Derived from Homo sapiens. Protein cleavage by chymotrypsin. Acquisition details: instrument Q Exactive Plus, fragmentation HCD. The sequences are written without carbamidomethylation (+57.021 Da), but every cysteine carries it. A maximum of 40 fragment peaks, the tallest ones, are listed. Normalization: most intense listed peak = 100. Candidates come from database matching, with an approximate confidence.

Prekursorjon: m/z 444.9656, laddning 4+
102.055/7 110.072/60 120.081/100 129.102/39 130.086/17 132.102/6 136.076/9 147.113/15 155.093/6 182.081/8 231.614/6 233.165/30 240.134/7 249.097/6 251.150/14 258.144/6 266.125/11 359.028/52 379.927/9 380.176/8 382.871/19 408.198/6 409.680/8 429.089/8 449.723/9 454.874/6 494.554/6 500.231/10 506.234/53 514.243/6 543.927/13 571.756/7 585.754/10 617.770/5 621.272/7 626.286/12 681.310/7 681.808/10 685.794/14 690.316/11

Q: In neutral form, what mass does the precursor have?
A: Neutral mass = 4 × (m/z − 1.00728) = 1775.833 Da.

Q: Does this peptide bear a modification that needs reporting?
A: No, none.

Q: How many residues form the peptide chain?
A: Peptide length = 14 residues.

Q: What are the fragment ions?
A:
y1	147.113
y7++	449.723
y8++	514.243
y10++	626.286
y11++	690.316
y12+++	506.234
y12++++	379.927
y13+++	543.927
y13++++	408.198
y1-H2O	129.102
y1-NH3	130.086
y2-H2O	258.144
y10-NH3++	617.770
y11-H2O++	681.310
y11-NH3++	681.808
a2	233.165
int(LH)	251.150
int(HQ)	266.125
E immonium	102.055
H immonium	110.072
F immonium	120.081
y12++++ isotope	380.176

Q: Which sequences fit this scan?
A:
1. FLHQSHEEREHAEK: 99%